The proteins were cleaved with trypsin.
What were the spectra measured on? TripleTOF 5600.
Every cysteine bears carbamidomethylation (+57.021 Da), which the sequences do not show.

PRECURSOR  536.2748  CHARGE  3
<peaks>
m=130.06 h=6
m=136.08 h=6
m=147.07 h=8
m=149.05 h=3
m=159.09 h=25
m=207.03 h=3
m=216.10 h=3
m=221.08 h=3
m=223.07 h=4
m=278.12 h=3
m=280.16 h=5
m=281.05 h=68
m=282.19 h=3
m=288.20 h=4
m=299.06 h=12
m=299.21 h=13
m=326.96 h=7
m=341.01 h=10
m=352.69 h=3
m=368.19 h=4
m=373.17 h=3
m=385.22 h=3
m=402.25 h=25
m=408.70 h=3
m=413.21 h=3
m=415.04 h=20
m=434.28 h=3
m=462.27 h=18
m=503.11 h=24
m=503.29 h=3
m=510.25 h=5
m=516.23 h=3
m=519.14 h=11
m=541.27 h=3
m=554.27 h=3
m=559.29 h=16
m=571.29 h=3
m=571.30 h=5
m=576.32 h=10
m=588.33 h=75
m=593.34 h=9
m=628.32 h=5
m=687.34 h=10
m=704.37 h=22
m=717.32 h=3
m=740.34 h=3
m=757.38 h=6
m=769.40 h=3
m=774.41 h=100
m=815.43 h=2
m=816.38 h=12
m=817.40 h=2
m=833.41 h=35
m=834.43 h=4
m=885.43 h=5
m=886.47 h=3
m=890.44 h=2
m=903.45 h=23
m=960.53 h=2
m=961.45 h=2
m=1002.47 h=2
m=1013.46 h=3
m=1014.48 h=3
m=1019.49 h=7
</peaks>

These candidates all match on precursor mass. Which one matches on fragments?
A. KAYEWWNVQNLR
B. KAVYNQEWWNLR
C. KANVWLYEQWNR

B, namely KAVYNQEWWNLR.

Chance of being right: 99%
Annotation:
288.20: y2
402.25: y3
588.33: y4
774.41: y5
903.45: y6
299.21: b3
462.27: b4
576.32: b5
704.37: b6
352.69: b6++
833.41: b7
1019.49: b8
510.25: b8++
385.22: y3-NH3
571.30: y4-NH3
757.38: y5-NH3
885.43: y6-H2O
1014.48: y7-NH3
559.29: b5-NH3
687.34: b6-NH3
816.38: b7-NH3
408.70: b7-NH3++
1002.47: b8-NH3
373.17: internal WW
136.08: imm Y
159.09: imm W